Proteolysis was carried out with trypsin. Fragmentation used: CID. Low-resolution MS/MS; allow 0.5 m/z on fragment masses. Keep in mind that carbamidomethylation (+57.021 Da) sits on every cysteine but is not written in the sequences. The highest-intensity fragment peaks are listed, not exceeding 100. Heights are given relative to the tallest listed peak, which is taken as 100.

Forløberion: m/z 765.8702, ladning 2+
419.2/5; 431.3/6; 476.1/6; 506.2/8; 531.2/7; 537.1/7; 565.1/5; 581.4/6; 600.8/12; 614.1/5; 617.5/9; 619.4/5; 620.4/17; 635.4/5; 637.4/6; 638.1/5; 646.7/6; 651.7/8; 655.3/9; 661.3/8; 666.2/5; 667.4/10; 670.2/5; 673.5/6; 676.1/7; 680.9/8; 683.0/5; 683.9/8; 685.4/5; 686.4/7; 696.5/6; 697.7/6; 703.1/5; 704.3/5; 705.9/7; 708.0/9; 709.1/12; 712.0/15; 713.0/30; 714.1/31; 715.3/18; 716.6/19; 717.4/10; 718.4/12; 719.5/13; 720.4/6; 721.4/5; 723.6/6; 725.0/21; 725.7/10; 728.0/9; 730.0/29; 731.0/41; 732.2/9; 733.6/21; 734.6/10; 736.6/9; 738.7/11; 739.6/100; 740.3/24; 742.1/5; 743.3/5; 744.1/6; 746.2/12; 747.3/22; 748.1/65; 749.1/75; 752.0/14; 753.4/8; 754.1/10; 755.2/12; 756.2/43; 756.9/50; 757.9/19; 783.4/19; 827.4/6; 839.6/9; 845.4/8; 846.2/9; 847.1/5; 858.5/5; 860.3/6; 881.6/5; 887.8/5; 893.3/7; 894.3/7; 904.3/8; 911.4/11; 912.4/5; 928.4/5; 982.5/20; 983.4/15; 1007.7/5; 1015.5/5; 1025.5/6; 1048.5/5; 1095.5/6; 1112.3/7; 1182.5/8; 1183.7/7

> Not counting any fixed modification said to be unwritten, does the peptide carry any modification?
The answer is no.

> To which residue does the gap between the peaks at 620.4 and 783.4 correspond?
With a residue mass of 163.1, tyrosine (Y) matches the gap of 163.0.

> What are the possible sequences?
NAYSIAQYNSPFR
Chance of being right: 0.99
Competing matches: -

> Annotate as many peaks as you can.
506.2 is y4, 531.2 is b5-H2O, 620.4 is y5, 709.1 is y12++, 756.9 is precursor-H2O++, 783.4 is y6, 911.4 is y7 or b8, 982.5 is y8, 983.4 is y8 13C, 1025.5 is b9, 1182.5 is y10, 1183.7 is y10 13C

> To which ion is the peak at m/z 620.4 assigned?
Peak at m/z 620.4, assigned y5: the last 5 residues (NSPFR), charge 1+.

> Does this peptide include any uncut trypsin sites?
No, none.